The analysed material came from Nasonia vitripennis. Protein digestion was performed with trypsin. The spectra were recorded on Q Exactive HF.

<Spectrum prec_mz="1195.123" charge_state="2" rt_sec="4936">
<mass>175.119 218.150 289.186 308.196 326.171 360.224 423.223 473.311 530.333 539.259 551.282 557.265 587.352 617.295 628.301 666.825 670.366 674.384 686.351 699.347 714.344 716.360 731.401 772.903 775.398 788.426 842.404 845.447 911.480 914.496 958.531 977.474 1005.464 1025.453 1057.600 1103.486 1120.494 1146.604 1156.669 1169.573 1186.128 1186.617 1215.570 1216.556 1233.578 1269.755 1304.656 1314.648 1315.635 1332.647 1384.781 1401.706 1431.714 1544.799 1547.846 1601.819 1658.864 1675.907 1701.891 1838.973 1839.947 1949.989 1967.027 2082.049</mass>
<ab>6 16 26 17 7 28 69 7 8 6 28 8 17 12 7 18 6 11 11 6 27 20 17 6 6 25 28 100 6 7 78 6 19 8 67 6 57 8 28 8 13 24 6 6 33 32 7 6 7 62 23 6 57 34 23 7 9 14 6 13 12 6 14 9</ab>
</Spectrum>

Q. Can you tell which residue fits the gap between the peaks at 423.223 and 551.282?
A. The interval measures 128.059 and matches glutamine (Q), residue mass 128.059.

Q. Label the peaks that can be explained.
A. {"y2 +AK": 218.150, "y3 +A": 289.186, "y4 +A": 360.224, "y5 +L": 473.311, "y6 +G": 530.333, "y7 +G": 587.352, "y8 +S": 674.384, "y9 +G": 731.401, "y10 +G": 788.426, "y11 +G": 845.447, "y12 +L": 958.531, "y13 +V": 1057.600, "y14 +V": 1156.669, "y15 +L": 1269.755, "y16 +D": 1384.781, "y17 +Y": 1547.846, "y18 +Q": 1675.907, "y19 +Y": 1838.973, "y20 +Q": 1967.027, "y21 +D": 2082.049, "y23 2+ +PI": 1146.604, "b3 +PPI": 308.196, "b4 +D": 423.223, "b5 +Q": 551.282, "b6 +Y": 714.344, "b7 +Q": 842.404, "b8 +Y": 1005.464, "b9 +D": 1120.494, "b10 +L": 1233.578, "b11 +V": 1332.647, "b12 +V": 1431.714, "b13 +L": 1544.799, "b14 +G": 1601.819, "y19-NH3 2+": 911.480, "y20-NH3": 1949.989, "b10-H2O": 1215.570, "b10-NH3": 1216.556, "b11-H2O": 1314.648, "a6": 686.351, "a8": 977.474, "a11": 1304.656, "parent-H2O 2+": 1186.128, "parent-NH3 2+": 1186.617, "internal-PID": 326.171, "internal-PIDQY": 617.295}

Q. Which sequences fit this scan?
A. PPIDQYQYDLVVLGGGSGGLAAAK - 99%

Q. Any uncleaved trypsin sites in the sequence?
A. None.